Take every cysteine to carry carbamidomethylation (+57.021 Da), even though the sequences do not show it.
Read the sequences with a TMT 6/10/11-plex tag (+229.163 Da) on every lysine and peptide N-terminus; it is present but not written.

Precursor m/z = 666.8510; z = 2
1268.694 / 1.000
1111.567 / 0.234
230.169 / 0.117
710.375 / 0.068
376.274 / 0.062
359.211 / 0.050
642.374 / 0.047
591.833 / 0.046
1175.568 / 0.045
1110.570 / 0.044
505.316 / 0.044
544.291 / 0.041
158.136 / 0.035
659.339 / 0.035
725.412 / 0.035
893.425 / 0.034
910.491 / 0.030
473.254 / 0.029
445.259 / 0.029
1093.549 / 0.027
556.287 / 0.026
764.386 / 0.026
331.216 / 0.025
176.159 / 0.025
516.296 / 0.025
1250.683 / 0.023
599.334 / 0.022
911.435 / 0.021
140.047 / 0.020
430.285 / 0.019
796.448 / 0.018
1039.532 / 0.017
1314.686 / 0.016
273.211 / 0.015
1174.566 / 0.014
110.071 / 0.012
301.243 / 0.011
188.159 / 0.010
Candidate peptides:
1) ENAM[Oxidation]HEK, probability 99%
PTMs: oxidation on M4
Calculated monoisotopic mass: 1331.6909 Da
Intensity explained: 26%
Protein match: FERM domain-containing protein (NEMVEDRAFT_v1g247943, A7SXF9)
Position in protein: 410-416
Organism: Nematostella vectensis
Residues the ladder does not order: none
Peak labels: 376.274 = y1; 505.316 = y2; 642.374 = y3; 359.211 = b1; 473.254 = b2; 544.291 = b3; 725.412 = y4-CH4SO; 796.448 = y5-CH4SO; 910.491 = y6-CH4SO; 764.386 = b5-CH4SO; 893.425 = b6-CH4SO; 331.216 = a1; 445.259 = a2; 516.296 = a3; 110.071 = Imm-H; 230.169 = whole tag

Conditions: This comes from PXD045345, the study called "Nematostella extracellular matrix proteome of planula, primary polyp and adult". The material is from Nematostella vectensis. The sample: material: decellularized mesoglea (extracellular matrix). Digestion: trypsin. The data come from Q Exactive.